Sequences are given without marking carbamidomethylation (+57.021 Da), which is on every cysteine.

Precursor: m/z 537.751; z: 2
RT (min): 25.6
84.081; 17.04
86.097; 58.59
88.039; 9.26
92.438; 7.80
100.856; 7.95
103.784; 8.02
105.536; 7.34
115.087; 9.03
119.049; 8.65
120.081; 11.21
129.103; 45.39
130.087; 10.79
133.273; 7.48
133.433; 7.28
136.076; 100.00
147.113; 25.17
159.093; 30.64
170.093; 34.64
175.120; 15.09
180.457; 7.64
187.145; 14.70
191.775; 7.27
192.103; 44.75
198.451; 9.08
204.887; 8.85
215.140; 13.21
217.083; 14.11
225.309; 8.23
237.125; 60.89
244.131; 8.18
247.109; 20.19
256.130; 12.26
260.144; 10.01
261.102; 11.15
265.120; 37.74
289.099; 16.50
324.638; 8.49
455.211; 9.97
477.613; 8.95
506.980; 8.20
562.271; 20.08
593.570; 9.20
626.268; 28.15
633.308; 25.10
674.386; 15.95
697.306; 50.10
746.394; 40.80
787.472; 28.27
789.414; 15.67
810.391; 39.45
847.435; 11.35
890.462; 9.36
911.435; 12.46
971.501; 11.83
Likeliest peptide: YTLASNM[Oxidation]MK (prob. 0.70); alternatively YTLASNMM[Oxidation]K (prob. 0.25)
The fragments leave the site open.
Measured neutral mass: 1073.487 Da
Annotated peaks (top candidate):
- immonium K-NH3, 84.08
- immonium L/I, 86.10
- y1-H2O, 129.10
- y1-NH3, 130.09
- immonium Y, 136.08
- y1, 147.11
- internal-TL-CO, 187.15
- internal-TL, 215.14
- a2, 237.13
- b2-H2O, 247.11
- y2-H2O, 260.14
- b2, 265.12
- y5-CH4SO, 562.27
- y5, 626.27
- y6-CH4SO, 633.31
- y6, 697.31
- y7-CH4SO, 746.39
- y7, 810.39
- y8-CH4SO, 847.44
- y8, 911.44

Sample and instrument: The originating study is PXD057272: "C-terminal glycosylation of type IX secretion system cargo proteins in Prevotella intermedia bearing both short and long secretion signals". This one is from Prevotella intermedia ATCC 25611 = DSM 20706. The study characterises C-terminal glycosylation and signal cleavage of type IX secretion system cargo proteins in Prevotella intermedia, which carry short or long C-terminal signal domains. Membrane and outer membrane vesicle fractions were partially deglycosylated, separated by SDS-PAGE into gel segments and analysed by LC-MS/MS; culture fluid proteins below 10 kDa were analysed to locate cleavage sites. Digest: trypsin. Measured on Orbitrap Fusion Lumos.